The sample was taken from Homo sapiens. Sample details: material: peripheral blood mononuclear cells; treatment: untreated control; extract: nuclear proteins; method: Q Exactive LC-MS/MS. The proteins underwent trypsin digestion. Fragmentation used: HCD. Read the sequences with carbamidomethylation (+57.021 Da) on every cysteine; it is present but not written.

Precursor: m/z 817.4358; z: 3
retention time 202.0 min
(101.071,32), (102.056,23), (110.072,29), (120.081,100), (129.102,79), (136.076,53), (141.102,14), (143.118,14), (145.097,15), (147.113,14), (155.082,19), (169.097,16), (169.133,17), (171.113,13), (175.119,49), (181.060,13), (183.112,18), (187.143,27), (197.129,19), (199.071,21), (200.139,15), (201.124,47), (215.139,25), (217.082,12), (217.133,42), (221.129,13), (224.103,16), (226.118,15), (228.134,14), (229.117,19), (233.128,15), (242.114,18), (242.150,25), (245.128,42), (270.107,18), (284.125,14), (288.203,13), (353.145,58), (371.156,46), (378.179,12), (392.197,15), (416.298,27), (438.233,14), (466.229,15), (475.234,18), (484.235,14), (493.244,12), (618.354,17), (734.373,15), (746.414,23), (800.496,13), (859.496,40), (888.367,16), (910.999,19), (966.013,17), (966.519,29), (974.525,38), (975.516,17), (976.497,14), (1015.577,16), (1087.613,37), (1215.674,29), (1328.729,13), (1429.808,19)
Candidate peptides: {"ESATLQPFFTLQLDIQSDKIR": "firm"}
Formula: C110H176N28O35; Share of listed intensity explained: 43%; Cleavages seen: 12 of 20; From protein: Ubiquitin carboxyl-terminal hydrolase 10 (USP10, Q14694); Protein's organism: Homo sapiens; Precursor neutral mass: 2449.286 Da; Order not fixed by the main ion series: E1-S2, A3-Q6, P7-F9, T10-L11, S17-D18
Fragment matches:
mz,ion
120.081,imm F
175.119,y1
371.156,b4-H2O
859.496,y7
974.525,y8
1087.613,y9
101.071,imm Q
1215.674,y10
966.519,y16-NH3^2
416.298,y3
102.056,a1
746.414,y6
199.071,b2-H2O
910.999,y15^2
1429.808,y12
270.107,b3-H2O
966.013,y16-H2O^2
618.354,y5
200.139,y3-NH3^2
392.197,PFF internal
484.235,b5-H2O
288.203,y2
493.244,PFFT internal
217.082,b2